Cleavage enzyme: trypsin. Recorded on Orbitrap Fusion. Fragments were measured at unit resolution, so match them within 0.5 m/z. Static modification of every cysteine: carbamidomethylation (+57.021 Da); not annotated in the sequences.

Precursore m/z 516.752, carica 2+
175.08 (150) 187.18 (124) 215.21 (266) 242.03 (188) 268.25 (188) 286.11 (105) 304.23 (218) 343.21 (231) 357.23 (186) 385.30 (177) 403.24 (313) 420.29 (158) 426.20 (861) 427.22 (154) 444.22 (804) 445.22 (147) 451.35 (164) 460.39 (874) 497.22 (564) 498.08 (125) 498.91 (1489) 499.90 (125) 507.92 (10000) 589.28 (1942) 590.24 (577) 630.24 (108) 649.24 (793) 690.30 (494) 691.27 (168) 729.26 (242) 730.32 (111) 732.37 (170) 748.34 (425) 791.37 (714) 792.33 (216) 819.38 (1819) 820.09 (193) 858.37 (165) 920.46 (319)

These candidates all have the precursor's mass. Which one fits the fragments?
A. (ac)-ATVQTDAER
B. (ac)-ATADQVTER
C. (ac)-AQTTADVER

The answer is C. Compare the matched b and y ions: 6 for A, 7 for B and 13 for C.

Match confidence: 99%
Peaks accounted for: 175.08 y1, 304.23 y2, 403.24 y3, 589.28 y5, 690.30 y6, 791.37 y7, 460.39 y8(2+), 343.21 b3, 444.22 b4, 630.24 b6, 729.26 b7, 858.37 b8, 426.20 b4-18, 497.22 b5-18, 507.92 parent-18(2+), 445.22 b4 M+1, 498.08 b5-18 M+1, 590.24 y5 M+1, 691.27 y6 M+1, 730.32 b7 M+1, 792.33 y7 M+1